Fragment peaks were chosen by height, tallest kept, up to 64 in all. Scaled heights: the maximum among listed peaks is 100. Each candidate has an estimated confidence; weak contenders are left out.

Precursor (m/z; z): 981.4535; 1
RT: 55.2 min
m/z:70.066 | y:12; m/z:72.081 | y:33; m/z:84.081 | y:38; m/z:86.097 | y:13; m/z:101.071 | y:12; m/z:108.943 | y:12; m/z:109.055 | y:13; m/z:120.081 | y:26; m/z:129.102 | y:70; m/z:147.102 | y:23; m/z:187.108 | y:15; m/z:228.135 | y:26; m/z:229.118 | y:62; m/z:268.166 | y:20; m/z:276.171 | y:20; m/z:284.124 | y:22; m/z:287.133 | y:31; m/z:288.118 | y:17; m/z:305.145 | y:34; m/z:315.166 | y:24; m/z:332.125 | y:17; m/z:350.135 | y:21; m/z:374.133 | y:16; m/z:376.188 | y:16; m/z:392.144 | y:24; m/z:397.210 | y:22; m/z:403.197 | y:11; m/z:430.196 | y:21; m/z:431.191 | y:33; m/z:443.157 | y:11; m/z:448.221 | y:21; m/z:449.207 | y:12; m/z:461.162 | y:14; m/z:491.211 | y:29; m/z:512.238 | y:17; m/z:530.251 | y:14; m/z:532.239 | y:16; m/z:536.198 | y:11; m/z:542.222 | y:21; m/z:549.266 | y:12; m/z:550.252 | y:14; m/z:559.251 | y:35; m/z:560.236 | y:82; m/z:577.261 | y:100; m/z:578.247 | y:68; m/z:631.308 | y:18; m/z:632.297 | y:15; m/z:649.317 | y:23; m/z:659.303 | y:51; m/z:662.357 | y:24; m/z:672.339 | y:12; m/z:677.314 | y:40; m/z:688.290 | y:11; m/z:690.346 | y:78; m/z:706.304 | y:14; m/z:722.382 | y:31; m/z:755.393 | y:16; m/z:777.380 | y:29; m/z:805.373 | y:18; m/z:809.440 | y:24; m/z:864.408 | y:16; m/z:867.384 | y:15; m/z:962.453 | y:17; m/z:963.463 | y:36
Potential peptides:
* VEFDSVQSA | 99%
PTMs: none
Calculated mass: 980.4451 Da
Precursor error: +1.2 ppm
Share of listed intensity explained: 41%
Cleavages seen: 6 of 8
Taxon: Homo sapiens
Observed mass: 980.446 Da
Peak assignments: 305.15 y(3), 229.12 b(2), 376.19 b(3), 491.21 b(4), 578.25 b(5), 677.31 b(6), 805.37 b(7), 287.13 y(3)-H2O, 560.24 b(5)-H2O, 659.30 b(6)-H2O, 550.25 a(5), 649.32 a(6), 777.38 a(7), 315.17 SVQ internal, 332.13 FDS-H2O internal, 350.14 FDS internal, 374.13 EFD-H2O internal, 392.14 EFD internal, 430.20 DSVQ internal, 72.08 imm. V, 101.07 imm. Q, 120.08 imm. F

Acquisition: The sample comes from Homo sapiens. Recorded for this sample: strain: HMy2.C1R transfected with HLA-B*40:02; material: B lymphoblastoid cells; extract: HLA class I-bound peptides (W6/32 immunoaffinity, acid elution). Keep in mind that nobody digested this sample with a protease before measuring it. The instrument in this experiment was Q Exactive; ions were fragmented by HCD.